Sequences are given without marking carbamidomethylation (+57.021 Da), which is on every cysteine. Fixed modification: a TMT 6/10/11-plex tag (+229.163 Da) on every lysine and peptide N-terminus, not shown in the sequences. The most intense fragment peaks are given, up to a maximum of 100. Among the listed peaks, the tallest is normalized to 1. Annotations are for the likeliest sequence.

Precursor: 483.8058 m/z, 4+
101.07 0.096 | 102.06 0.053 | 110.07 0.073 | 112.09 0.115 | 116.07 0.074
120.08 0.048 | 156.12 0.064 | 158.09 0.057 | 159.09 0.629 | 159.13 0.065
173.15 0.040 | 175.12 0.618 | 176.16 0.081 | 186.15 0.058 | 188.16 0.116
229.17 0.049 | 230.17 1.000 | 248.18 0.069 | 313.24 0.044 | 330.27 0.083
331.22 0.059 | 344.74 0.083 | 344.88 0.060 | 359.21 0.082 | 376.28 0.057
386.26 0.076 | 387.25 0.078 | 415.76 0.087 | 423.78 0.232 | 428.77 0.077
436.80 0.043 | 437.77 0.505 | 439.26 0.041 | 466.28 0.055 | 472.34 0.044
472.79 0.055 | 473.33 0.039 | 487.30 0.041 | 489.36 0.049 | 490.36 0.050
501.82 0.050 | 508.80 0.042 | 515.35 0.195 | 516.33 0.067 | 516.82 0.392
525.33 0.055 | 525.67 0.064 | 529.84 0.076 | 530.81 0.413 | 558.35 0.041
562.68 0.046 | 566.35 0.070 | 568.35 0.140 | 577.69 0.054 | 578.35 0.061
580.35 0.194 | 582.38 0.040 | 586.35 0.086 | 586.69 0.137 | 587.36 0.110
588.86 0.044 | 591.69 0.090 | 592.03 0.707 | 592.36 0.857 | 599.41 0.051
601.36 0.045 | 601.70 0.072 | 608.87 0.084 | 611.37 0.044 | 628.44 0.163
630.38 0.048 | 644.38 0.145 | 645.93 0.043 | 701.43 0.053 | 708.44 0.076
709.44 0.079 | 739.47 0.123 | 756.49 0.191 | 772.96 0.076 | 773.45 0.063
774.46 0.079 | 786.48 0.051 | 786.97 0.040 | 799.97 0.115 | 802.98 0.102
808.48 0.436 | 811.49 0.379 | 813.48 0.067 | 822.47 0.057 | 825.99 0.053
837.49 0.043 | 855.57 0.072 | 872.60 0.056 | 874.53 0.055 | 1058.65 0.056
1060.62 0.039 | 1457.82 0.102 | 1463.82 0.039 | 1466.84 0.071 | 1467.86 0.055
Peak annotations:
  175.12 y1
  872.60 y5
  436.80 y5^2
  1058.65 y6
  529.84 y6^2
  608.87 y8^2
  525.33 y9^3
  359.21 b1
  387.25 b3^2
  874.53 b4
  437.77 b4^2
  1060.62 b5
  530.81 b5^2
  580.35 b6^2
  644.38 b7^2
  586.69 b9^3
  158.09 y1-17
  515.35 y2-17
  628.44 y3-17
  756.49 y4-17
  855.57 y5-17
  428.77 b4-18^2
  331.22 a1
  599.41 int QLK
  101.07 immonium Q
  102.06 immonium E
  112.09 immonium R-17
  159.09 immonium W
  230.17 cleaved tag
  525.67 y9^3 iso1
Best match: EKGTWVQLKR [very strong, 99%]
Molecular formula: C80[13C]12H153N20[15N]3O21
Calculated mass: 1931.1925 Da
Error: +0.8 ppm
Share of listed intensity explained: 43%
Bond coverage: 8 of 9
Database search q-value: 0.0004
Species: Mus musculus
Precursor neutral mass: 1931.194 Da

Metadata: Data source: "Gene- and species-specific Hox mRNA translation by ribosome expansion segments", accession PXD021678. Taxon: Mus musculus. Sample details: strain: C3H/10T1/2; material: cell lysate; extract: 4xS1m aptamer RNA pulldown, RNase A eluate. The enzyme used for digestion was trypsin. The instrument was LTQ Orbitrap Elite, and the fragmentation method was HCD.